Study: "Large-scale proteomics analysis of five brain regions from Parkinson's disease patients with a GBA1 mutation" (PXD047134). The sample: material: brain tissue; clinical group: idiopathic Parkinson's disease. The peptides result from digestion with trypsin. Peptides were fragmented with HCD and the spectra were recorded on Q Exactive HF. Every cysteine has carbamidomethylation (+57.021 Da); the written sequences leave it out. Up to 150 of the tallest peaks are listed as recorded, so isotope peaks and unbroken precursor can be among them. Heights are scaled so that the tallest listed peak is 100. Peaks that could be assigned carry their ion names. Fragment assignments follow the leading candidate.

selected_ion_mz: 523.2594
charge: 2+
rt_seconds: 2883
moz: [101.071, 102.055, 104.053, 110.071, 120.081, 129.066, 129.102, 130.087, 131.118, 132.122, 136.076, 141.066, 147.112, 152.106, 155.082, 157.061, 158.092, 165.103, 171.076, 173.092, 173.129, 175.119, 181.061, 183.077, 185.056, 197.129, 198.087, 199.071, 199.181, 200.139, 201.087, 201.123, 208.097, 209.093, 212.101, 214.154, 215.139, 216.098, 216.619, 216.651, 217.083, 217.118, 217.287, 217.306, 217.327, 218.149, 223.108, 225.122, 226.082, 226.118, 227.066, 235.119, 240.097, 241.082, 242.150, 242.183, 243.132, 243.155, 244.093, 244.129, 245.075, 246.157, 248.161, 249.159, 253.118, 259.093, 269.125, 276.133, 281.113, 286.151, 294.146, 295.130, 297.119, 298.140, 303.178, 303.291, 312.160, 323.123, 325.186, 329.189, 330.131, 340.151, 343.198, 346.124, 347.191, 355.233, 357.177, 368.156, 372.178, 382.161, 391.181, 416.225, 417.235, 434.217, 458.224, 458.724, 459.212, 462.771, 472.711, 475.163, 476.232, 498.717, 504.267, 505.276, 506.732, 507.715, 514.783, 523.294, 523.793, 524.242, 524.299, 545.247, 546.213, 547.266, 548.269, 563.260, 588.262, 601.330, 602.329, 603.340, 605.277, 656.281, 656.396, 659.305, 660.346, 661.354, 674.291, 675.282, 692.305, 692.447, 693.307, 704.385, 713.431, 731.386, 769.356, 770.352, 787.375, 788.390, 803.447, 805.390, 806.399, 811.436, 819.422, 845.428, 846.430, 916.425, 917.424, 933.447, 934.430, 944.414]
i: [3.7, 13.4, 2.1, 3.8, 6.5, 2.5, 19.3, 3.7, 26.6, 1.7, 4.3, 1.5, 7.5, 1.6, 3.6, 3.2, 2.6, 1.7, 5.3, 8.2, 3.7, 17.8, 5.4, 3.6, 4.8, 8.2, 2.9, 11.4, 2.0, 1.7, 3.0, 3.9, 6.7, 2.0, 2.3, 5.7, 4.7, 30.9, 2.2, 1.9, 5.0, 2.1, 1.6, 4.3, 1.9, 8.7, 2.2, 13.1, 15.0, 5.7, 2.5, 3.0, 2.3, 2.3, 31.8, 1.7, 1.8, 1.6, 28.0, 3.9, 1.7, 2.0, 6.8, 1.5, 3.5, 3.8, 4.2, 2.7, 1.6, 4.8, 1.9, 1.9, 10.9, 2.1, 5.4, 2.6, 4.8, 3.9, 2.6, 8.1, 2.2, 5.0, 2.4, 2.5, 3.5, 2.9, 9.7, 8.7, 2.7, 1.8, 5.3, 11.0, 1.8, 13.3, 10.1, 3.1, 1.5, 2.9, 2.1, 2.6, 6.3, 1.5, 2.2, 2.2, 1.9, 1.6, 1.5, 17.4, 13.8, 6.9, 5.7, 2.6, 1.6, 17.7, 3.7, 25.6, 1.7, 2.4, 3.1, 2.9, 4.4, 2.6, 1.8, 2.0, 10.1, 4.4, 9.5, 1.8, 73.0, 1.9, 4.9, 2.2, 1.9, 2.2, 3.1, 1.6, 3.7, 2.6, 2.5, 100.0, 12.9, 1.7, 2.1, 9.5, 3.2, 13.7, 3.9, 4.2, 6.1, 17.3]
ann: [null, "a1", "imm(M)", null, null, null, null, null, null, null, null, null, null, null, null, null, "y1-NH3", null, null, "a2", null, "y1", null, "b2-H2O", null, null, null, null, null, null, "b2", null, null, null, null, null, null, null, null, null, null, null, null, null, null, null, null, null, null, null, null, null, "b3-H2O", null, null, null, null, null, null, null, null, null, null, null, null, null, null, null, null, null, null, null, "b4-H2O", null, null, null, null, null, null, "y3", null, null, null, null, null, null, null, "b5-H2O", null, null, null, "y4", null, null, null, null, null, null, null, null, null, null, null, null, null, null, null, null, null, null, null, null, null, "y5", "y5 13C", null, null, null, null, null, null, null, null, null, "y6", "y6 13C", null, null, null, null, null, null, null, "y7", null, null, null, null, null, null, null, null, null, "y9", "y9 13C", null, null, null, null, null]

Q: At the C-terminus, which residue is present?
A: R, that is, arginine.

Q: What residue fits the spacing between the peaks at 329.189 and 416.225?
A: The peaks are 87.036 apart, matching serine (S) with residue mass 87.032.

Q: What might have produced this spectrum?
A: EAGGALMSPGR (high, 99%)
Probably co-isolated: LQLSEEEAK, charge 2, m/z 523.77; its peaks: y1 147.112, y2 218.149, b2 242.150, y3 347.191, b3 355.233, y4 476.232, y5 605.277, y6 692.305, y7 805.390, y8 933.447